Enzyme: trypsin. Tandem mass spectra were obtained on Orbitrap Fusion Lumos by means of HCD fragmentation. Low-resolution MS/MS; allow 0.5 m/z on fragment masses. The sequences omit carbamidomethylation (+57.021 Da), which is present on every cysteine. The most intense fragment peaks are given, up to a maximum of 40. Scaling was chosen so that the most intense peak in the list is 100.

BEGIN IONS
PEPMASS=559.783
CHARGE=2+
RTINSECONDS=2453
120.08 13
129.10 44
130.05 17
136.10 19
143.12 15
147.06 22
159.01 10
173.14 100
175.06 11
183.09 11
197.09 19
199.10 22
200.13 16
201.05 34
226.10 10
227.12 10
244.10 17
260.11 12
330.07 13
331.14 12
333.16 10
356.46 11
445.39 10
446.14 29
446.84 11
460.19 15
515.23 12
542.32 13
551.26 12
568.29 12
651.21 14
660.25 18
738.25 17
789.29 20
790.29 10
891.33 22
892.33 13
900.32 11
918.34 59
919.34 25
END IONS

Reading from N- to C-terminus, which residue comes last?
The residue is lysine (K).

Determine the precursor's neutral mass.
1117.551 Da = 2 × (m/z − 1.00728).

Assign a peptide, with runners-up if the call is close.
#1 SIEEAEEAIK | 0.99

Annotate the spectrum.
129.10 [y1-H2O], 147.06 [y1], 173.14 [a2], 183.09 [b2-H2O], 201.05 [b2], 260.11 [y2], 330.07 [b3], 331.14 [y3], 460.19 [y4], 660.25 [y6], 789.29 [y7], 790.29 [y7 M+1], 900.32 [y8-H2O], 918.34 [y8], 919.34 [y8 M+1]

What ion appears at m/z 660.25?
m/z 660.25 corresponds to y6, i.e. the last 6 residues (AEEAIK), charge 1+.

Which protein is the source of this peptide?
Uncharacterized protein (A0A913X305), residues 164 to 173.

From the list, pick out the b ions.
b2 and b3.